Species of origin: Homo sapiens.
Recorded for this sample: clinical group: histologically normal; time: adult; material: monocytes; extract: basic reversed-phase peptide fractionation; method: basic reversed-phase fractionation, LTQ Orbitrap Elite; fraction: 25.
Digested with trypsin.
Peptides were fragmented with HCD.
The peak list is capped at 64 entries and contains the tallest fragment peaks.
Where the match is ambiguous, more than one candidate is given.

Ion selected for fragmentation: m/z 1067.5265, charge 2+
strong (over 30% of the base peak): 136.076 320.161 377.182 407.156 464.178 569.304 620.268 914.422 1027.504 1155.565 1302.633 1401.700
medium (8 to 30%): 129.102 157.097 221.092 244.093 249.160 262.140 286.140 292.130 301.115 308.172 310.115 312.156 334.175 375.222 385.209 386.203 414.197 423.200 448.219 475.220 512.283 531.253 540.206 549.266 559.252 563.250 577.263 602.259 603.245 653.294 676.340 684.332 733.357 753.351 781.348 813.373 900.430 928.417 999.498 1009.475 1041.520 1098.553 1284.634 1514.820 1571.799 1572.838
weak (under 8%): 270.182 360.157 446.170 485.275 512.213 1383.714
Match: [Carbamyl]-LYGADGLVFGALTEDGHIDK
Probability: 99%
Modifications: carbamylation on the N-terminus
Chemical formula: C95H144N24O32
Precursor error: +0.3 ppm
Intensity explained: 68%
Taxon: Homo sapiens
Residues whose order the peaks leave open: G10-A11, D19-K20
Peak assignments: 129.10 = a1, 136.08 = Y immonium, 157.10 = b1, 221.09 = int. YG, 244.09 = int. GAD, 262.14 = y2, 270.18 = int. GLV, 286.14 = int. DGL, 292.13 = int. YGA, 301.12 = int. GADG, 308.17 = int. GHI, 310.12 = int. DGH, 320.16 = b2, 375.22 = y3, 377.18 = b3, 385.21 = int. DGLV, 407.16 = int. YGAD, 423.20 = int. DGHI, 448.22 = b4, 512.28 = y4, 563.25 = b5, 569.30 = y5, 602.26 = b6-H2O, 620.27 = b6, 684.33 = y6, 733.36 = b7, 813.37 = y7, 914.42 = y8, 1027.50 = y9, 1155.57 = y11, 1284.63 = y12-H2O, 1302.63 = y12, 1401.70 = y13, 1571.80 = y15